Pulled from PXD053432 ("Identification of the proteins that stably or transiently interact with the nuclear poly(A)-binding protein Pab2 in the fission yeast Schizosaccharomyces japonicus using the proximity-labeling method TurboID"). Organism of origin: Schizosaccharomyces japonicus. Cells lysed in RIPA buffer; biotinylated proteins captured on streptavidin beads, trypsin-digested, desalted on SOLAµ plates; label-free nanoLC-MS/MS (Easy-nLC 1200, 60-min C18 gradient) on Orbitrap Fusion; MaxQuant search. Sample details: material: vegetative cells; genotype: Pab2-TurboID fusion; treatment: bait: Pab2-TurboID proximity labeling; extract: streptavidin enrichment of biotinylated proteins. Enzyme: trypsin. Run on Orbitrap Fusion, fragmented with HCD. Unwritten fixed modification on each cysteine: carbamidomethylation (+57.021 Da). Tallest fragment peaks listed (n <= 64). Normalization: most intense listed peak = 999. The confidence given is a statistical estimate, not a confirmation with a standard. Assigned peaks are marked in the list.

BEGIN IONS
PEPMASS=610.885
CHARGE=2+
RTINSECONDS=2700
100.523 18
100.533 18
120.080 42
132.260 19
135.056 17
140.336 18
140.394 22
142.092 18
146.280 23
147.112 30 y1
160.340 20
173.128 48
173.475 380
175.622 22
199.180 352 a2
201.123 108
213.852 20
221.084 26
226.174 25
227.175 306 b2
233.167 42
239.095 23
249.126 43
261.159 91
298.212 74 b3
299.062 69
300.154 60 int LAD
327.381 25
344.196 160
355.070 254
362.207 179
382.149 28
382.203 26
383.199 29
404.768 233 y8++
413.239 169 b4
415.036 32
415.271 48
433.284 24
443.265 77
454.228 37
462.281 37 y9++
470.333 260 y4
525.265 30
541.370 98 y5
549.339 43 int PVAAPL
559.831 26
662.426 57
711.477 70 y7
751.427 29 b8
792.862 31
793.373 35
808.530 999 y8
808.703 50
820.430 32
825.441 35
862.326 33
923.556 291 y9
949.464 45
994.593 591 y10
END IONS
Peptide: LLADPVAAPLIK
Match confidence: near certain
PTMs: none; Elemental formula: C58H101N13O15; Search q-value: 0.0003; Protein: asparagine--tRNA ligase (nrs1, B6K2Q1); Location: 386-397; Observed mass: 1219.755 Da